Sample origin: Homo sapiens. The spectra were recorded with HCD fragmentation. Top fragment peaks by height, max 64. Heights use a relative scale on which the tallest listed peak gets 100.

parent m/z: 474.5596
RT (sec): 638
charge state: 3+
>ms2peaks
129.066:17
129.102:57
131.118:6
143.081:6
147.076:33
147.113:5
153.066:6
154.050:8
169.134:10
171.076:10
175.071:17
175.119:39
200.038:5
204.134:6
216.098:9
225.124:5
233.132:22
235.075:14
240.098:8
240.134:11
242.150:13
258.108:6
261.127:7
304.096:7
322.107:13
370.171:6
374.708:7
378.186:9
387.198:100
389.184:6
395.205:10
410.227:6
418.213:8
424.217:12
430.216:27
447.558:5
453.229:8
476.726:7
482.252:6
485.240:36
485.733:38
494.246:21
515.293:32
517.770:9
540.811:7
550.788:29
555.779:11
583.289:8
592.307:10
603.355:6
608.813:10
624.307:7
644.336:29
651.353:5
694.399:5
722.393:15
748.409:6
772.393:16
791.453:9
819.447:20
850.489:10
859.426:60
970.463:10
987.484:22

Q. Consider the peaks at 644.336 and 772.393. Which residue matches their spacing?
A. The distance between the peaks is 128.057, which fits the residue mass of glutamine (Q), 128.059.

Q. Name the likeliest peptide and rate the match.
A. {"SSM[Oxidation]IQSQEKPDR": "99%"}

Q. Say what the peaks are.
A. 175.12 y1, 387.20 y3, 515.29 y4, 644.34 y5, 772.39 y6, 859.43 y7, 430.22 y7^2, 987.48 y8, 494.25 y8^2, 550.79 y9^2, 624.31 y10^2, 175.07 b2, 322.11 b3, 370.17 y3-NH3, 378.19 y6-NH3^2, 970.46 y8-NH3, 485.24 y8-H2O^2, 485.73 y8-NH3^2, 592.31 y10-CH4SO^2, 258.11 b3-CH4SO, 304.10 b3-H2O, 147.08 a2, 453.23 p-CH4SO^3, 216.10 internal QS, 233.13 internal M[Oxidation]I-CO, 235.08 internal SM[Oxidation], 242.15 internal IQ, 261.13 internal M[Oxidation]I, 389.18 internal M[Oxidation]IQ

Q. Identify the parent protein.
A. Aspartate--tRNA ligase, cytoplasmic (DARS1, P14868), residues 32 to 43.

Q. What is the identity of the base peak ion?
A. m/z 387.198 is labelled y3, which refers to the last 3 residues (PDR), charge 1+.